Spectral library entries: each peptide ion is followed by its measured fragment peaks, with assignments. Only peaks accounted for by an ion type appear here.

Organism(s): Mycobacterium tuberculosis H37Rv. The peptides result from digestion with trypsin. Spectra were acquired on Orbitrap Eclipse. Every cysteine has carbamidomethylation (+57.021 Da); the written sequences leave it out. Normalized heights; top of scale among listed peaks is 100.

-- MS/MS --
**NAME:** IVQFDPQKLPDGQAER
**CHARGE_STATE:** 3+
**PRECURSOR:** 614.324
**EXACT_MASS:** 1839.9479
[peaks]
175.1187	10.5 y1;
185.1648	39.0 a2;
213.1594	13.3 b2;
226.1188	15.3 int PQ;
228.1342	4.9 int VQ;
341.2192	14.0 b3;
354.2142	17.3 int PQK;
375.2011	4.2 y3;
386.6842	16.9 y7++;
391.1625	5.4 int QFD;
467.2991	12.8 int PQKL;
469.2412	4.0 int DPQK;
507.2755	3.8 y9++;
560.2800	29.8 y5;
603.3132	5.3 b5;
619.8298	48.3 y11++;
675.3066	10.7 y6;
677.3395	7.3 y12++;
750.8763	14.4 y13++;
755.3343	4.1 y7-NH3;
772.3591	100.0 y7;
805.9012	12.4 y14-H2O++;
806.3972	30.6 y14-NH3++;
814.9069	23.0 y14++;
864.4412	11.9 y15++;
885.4426	23.6 y8;
956.5272	4.1 b8;
1013.5375	12.0 y9;
1238.6453	10.5 y11
Match probability: 99%

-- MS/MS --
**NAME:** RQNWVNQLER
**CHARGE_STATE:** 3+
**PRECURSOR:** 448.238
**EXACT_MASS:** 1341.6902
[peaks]
158.0923	27.5 y1-NH3;
159.0920	21.9 imm. W;
175.1189	100.0 y1;
304.1627	19.8 y2;
399.2117	22.2 b3;
417.2473	22.4 y3;
557.2961	34.1 a4;
585.2922	40.2 b4;
642.3286	19.0 y5-NH3;
659.3504	52.6 y5;
666.3564	36.8 b5-H2O
Match probability: 99%

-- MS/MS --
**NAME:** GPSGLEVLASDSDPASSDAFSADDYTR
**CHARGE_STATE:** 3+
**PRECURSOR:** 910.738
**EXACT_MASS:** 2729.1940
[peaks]
120.0810	11.1 imm. F;
127.0865	6.0 a2;
141.1023	8.8 int PA-CO;
169.0972	13.1 int PA;
175.1185	10.5 y1;
238.1189	6.6 int PAS-H2O;
256.1283	9.3 int PAS;
412.2206	7.0 b5;
439.2316	17.3 y3;
458.1898	18.1 int PASSD;
484.2437	5.6 int PSGLE;
529.2249	7.3 int PASSDA;
541.2655	14.7 b6;
554.2590	20.2 y4;
622.3178	6.0 b7-H2O;
640.3318	20.1 b7;
669.2834	24.4 y5;
735.4037	6.9 b8-H2O;
740.3243	34.5 y6;
742.8276	7.3 y14-H2O++;
751.8300	12.5 y14++;
753.4140	22.9 b8;
809.3356	6.6 y15++;
824.4546	20.4 b9;
827.3562	100.0 y7;
974.4232	72.3 y8;
1026.5168	5.7 b11;
1045.4637	34.5 y9;
1160.4843	19.4 y10;
1210.5632	10.5 b13-H2O;
1228.5710	42.6 b13;
1247.5267	21.0 y11;
1334.5604	18.0 y12;
1396.6830	6.9 b15;
1405.6040	6.8 y13
Match probability: 99%

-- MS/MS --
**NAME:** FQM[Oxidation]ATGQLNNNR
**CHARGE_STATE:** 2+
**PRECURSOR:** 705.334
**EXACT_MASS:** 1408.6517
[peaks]
120.0809	47.7 imm. F;
175.1187	98.5 y1;
276.1331	67.8 b2;
403.2070	52.9 y3;
517.2534	53.4 y4;
815.4164	100.0 y7;
916.4622	71.8 y8;
987.5038	89.2 y9
Match probability: 99%

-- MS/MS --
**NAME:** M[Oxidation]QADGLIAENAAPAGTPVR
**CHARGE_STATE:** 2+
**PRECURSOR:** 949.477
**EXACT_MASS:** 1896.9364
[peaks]
169.1336	7.8 int PV-CO;
175.1185	23.3 y1;
197.1282	6.8 int PV;
212.1029	7.4 b2-CH4SO;
244.0938	9.0 int EN;
259.0746	15.6 b2-NH3;
276.1020	29.5 b2;
283.1392	9.6 b3-CH4SO;
286.1385	7.0 int DGL;
311.1727	5.9 int AAPA;
347.1391	18.2 b3;
354.2155	16.2 y3-NH3;
357.1751	7.6 int ADGL;
371.2419	16.5 y3;
462.1651	9.1 b4;
568.2718	7.9 b6-CH4SO;
604.2762	16.7 a6;
632.2735	6.7 b6;
680.3769	13.0 y7-NH3;
697.4016	67.5 y7;
768.4368	24.6 y8;
839.4728	16.5 y9;
953.5161	39.6 y10;
1064.5515	7.4 y11-H2O;
1082.5563	32.5 y11;
1153.5944	100.0 y12;
1266.6741	52.2 y13;
1436.7876	22.8 y15;
1551.8151	13.9 y16
Match probability: 99%